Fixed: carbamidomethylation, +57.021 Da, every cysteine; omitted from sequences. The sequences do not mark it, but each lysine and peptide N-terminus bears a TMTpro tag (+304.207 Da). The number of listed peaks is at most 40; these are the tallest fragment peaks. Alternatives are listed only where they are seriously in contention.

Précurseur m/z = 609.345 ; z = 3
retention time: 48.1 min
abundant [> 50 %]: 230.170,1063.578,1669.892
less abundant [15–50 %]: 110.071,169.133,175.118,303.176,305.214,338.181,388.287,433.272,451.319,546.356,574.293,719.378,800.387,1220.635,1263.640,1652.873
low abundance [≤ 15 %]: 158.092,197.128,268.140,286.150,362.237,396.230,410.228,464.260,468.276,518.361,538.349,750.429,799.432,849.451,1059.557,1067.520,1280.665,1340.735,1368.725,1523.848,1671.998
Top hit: AGLPVQRPEAAEQR, probability 90%
Modifications: only the fixed ones; Molecular formula: C72[13C]7H133N23[15N]2O24; Theoretical neutral mass: 1825.0131 Da; Explained intensity: 37%; Backbone bonds with an ion: 6 of 13; Organism: Mus musculus; Observed mass: 1825.013 Da; Stretches of unproven order: A1-G2, P4-R7, P8-E9, A10-E12
Fragment ions:
  158.092 y1-NH3
  175.118 y1
  286.150 y2-NH3
  303.176 y2
  305.214 cleaved tag
  433.272 b2
  518.361 a3
  546.356 b3
  574.293 y5
  800.387 y7
  1067.520 y9-NH3
  1263.640 y11-NH3
  1280.665 y11
  1523.848 b12

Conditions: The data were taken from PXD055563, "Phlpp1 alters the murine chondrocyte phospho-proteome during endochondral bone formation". Organism(s): Mus musculus. Sample details: material: chondrocytes; extract: total protein (unenriched); fraction: 12. The digest was prepared with trypsin. The instrument was Orbitrap Fusion Lumos.